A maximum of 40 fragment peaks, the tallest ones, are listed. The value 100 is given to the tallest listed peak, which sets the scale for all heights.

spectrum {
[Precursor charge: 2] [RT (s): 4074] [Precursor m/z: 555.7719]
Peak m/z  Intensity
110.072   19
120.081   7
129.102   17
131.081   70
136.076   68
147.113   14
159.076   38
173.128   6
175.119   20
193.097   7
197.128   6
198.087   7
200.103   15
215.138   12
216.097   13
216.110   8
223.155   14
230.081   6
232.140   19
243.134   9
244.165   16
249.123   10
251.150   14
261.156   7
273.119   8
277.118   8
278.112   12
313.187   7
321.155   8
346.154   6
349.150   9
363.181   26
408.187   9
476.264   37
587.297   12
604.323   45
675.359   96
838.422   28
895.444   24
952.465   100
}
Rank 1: SAGGYAQIMGR
Assignment confidence: secure, 99%
Alternative assignments: n/a
Mods: none
Calculated mass: 1109.5288 Da
Precursor neutral mass: 1109.529 Da
Order not fixed by the main ion series: S1-A2
Annotated peaks:
mz,ion
175.119,y1
232.140,y2
363.181,y3
476.264,y4
604.323,y5
675.359,y6
838.422,y7
895.444,y8
952.465,y9
159.076,b2
216.097,b3
273.119,b4
346.154,y3-NH3
587.297,y5-NH3
198.087,b3-H2O
131.081,a2
200.103,int. AQ
278.112,int. GGY
313.187,int. AQI
349.150,int. AGGY
136.076,imm(Y)

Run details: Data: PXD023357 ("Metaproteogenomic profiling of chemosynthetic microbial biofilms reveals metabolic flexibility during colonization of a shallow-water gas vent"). Sample conditions: organism: microbial mat metagenome (Epsilon- and Gammaproteobacteria); material: filamentous microbial biofilm; setting: shallow-water marine gas vent, about 3 m depth; extract: total protein, Laemmli buffer and urea, in-gel trypsin digest; method: label-free nanoLC-MS/MS, C18, Q Exactive HF, data-dependent acquisition. Proteolysis was carried out with trypsin.